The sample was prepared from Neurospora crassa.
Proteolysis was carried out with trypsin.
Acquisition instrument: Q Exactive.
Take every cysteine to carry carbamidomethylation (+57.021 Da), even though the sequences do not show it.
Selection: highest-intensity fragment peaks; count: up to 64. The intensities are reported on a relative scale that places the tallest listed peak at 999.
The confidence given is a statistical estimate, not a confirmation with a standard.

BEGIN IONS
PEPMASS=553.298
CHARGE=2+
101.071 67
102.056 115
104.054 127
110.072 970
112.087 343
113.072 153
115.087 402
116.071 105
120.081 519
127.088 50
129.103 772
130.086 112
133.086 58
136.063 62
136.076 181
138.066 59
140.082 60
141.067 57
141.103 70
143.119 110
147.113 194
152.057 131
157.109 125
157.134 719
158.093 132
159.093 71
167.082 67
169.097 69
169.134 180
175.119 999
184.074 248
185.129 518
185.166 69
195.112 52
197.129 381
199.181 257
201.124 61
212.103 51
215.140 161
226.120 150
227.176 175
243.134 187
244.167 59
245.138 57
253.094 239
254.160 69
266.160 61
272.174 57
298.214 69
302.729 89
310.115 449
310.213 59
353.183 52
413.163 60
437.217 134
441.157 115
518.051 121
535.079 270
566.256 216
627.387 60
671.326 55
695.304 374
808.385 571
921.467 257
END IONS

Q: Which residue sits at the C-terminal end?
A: Arginine (R).

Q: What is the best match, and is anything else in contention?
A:
* ALILEEFDR, secure

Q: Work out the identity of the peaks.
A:
y1 175.119
y3 437.217
y4 566.256
y5 695.304
y6 808.385
y7 921.467
b2 185.129
b3 298.214
y1-H2O 157.109
y1-NH3 158.093
a2 157.134
imm E 102.056
imm R-NH3 112.087
imm F 120.081